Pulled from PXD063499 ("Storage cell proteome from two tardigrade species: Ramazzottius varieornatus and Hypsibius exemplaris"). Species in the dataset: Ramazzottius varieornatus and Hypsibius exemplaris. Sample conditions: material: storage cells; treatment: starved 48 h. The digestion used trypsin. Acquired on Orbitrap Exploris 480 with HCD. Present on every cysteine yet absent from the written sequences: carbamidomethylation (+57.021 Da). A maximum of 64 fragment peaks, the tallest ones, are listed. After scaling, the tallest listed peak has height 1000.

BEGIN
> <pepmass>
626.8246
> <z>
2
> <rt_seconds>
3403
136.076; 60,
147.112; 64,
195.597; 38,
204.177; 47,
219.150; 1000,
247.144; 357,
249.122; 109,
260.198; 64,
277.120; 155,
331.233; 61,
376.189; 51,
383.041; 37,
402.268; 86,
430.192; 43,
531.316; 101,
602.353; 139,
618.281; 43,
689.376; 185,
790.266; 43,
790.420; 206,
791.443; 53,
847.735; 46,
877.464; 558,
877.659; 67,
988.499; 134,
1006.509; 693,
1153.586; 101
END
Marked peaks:
y1	147.112
y2	260.198
y3	331.233
y4	402.268
y5	531.316
y6	602.353
y7	689.376
y8	790.420
y9	877.464
y10	1006.509
y11	1153.586
b2	247.144
b3	376.189
y10-H2O	988.499
a2	219.150
FE-CO internal	249.122
FE internal	277.120
Possible peptides:
* VFESTSAEAALK	99%
Modified residues: none | Chemical formula: C55H89N13O20 | Theoretical neutral mass: 1251.6347 Da | Precursor mass error: -0.0 ppm | Intensity explained: 90% | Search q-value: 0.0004 | Order not shown by the fragments: none